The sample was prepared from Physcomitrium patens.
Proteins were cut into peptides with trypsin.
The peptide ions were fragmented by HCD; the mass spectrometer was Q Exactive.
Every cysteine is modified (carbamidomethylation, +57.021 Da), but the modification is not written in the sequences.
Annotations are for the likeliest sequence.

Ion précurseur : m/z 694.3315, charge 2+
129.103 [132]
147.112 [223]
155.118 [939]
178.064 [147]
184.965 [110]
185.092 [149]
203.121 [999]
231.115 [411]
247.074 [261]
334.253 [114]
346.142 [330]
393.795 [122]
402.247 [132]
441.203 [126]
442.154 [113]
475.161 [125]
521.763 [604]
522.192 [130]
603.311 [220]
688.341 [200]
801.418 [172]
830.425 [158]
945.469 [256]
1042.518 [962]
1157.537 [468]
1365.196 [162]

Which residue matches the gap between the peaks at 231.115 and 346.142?
The interval measures 115.027 and matches aspartate (D), residue mass 115.027.

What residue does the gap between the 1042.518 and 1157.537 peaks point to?
Subtraction gives 115.019, which matches the residue mass of aspartate (D) (115.027).

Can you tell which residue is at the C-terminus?
K, that is, lysine.

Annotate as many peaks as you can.
y1-H2O at 129.103, y1 at 147.112, a2 at 203.121, b2 at 231.115, int. MD at 247.074, b3 at 346.142, int. DPDN at 442.154, y9^2+ at 521.763, y5 at 603.311, y7 at 830.425, y8 at 945.469, y9 at 1042.518, y10 at 1157.537

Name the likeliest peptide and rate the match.
VMDPDNLNENVK
Chance of being right: 0.99

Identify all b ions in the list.
b2 and b3.

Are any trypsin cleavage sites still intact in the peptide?
None were missed.

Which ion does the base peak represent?
Peak at m/z 203.121, assigned a2: the first 2 residues (VM), charge 1+, minus CO.